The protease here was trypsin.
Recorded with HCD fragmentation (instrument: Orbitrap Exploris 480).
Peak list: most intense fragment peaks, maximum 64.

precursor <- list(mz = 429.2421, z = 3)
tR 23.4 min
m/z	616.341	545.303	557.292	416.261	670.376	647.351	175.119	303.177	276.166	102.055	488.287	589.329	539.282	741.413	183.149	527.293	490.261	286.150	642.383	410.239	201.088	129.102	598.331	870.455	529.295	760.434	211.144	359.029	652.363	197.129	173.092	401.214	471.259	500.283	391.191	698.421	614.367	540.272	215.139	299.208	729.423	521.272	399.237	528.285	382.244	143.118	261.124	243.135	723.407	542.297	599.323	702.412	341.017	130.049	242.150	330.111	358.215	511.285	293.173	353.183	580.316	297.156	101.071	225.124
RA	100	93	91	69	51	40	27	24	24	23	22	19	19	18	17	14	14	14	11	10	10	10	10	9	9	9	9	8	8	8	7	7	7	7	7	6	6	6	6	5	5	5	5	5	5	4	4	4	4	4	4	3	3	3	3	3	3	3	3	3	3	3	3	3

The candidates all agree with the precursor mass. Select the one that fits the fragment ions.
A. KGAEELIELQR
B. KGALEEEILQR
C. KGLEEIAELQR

C - KGLEEIAELQR.

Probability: 99%
Peak assignments:
* 175.119 = y1
* 303.177 = y2
* 416.261 = y3
* 545.303 = y4
* 616.341 = y5
* 729.423 = y6
* 299.208 = b3
* 557.292 = b5
* 670.376 = b6
* 741.413 = b7
* 870.455 = b8
* 286.150 = y2-NH3
* 399.237 = y3-NH3
* 527.293 = y4-H2O
* 598.331 = y5-H2O
* 410.239 = b4-H2O
* 539.282 = b5-H2O
* 652.363 = b6-H2O
* 723.407 = b7-H2O
* 529.295 = a5
* 642.383 = a6
* 173.092 = int(AE-CO)
* 201.088 = int(AE)
* 215.139 = int(LE-CO)
* 225.124 = int(LE-H2O)
* 242.150 = int(LQ)
* 243.135 = int(LE)
* 101.071 = imm. Q
* 102.055 = imm. E
Apparently also in the isolation window: KVPYPLVVDTR (3+, m/z 429.59): y2 276.166, y3 391.191, b4 488.287, y4 490.261, y5 589.329, b6 698.421, y6 702.412